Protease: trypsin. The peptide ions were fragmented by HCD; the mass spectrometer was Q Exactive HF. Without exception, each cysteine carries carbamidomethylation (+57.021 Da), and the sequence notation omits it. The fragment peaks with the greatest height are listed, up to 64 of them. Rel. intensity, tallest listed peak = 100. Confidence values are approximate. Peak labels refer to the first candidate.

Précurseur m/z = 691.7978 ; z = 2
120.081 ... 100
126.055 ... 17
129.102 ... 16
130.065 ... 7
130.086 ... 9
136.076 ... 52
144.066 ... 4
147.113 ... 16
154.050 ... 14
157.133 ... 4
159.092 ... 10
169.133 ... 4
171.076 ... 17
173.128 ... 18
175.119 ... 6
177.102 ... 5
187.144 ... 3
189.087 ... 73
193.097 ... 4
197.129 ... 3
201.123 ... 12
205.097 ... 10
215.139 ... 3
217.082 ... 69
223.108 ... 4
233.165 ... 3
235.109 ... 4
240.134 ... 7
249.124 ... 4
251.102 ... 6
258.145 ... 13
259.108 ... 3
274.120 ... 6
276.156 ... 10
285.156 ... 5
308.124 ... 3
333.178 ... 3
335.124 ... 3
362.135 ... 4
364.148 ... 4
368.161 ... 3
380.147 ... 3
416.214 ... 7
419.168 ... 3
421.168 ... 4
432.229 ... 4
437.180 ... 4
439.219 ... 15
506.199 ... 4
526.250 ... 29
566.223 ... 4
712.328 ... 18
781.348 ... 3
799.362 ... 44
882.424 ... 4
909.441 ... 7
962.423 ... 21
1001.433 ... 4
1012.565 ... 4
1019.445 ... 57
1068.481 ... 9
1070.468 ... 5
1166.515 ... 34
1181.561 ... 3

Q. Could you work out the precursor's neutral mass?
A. 1381.581 Da [(m/z − 1.00728) × 2].

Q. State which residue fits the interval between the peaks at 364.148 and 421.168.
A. Taking the difference yields 57.020, in agreement with glycine (G), residue mass 57.021.

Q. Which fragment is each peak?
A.
147.113: y1
276.156: y2
439.219: y3
526.250: y4
712.328: y5
799.362: y6
962.423: y7
1019.445: y8
1166.515: y9
217.082: b2
364.148: b3
421.168: b4
129.102: y1-H2O
130.086: y1-NH3
258.145: y2-H2O
781.348: y6-H2O
1001.433: y8-H2O
566.223: b5-H2O
189.087: a2
177.102: internal-FG-CO
205.097: internal-FG
223.108: internal-YS-CO
251.102: internal-YS
274.120: internal-SW
308.124: internal-GYS
362.135: internal-SYE-H2O
368.161: internal-FGY
380.147: internal-SYE
419.168: internal-YSW-H2O
437.180: internal-YSW
120.081: F immonium
136.076: Y immonium
159.092: W immonium

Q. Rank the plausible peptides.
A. SEFGYSWSYEK
Assignment confidence: high
Close rivals: none